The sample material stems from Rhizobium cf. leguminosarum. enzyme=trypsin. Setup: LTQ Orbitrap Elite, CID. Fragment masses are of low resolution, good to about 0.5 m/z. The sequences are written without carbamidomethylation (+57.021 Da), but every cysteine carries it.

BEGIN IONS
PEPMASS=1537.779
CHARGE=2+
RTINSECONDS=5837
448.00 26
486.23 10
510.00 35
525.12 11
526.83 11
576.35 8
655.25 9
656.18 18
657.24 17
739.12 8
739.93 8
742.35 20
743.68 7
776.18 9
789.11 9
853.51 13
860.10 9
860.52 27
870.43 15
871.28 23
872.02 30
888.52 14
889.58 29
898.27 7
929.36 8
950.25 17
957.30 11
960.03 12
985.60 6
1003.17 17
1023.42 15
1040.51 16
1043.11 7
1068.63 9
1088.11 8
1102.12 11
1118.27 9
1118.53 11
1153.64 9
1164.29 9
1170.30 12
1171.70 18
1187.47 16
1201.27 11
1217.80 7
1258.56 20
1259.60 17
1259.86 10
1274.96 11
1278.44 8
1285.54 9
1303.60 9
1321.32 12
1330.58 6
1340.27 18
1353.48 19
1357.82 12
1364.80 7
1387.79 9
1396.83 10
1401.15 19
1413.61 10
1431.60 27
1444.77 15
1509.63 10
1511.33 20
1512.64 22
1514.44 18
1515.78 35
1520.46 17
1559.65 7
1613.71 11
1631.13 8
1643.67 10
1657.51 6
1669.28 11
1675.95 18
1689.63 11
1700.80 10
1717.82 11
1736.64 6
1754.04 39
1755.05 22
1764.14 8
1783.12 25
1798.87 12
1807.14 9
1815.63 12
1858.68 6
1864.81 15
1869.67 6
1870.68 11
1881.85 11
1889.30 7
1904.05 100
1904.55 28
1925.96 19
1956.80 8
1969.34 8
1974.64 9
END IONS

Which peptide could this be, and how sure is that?
* QGDLLFTIDPAPYQASVAQAQGQVASAEAK 99%

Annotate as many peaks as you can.
y6 (576.35) | y9 (860.52) | b8-H2O (870.43) | b8 (888.52) | b9-H2O (985.60) | b11-H2O (1153.64) | b11 (1171.70) | y12 (1187.47) | y24(2+) (1201.27) | y13 (1258.56) | y13 iso1 (1259.60) | y25(2+) (1274.96) | y14 (1357.82) | y27(2+) (1387.79) | b13-H2O (1413.61) | b13 (1431.60) | y15 (1444.77) | y16 (1515.78) | b14 (1559.65) | b16-NH3 (1700.80) | b16 (1717.82) | b17-H2O (1798.87) | y18 (1807.14) | y19 (1904.05)

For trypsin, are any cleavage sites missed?
Count: 0.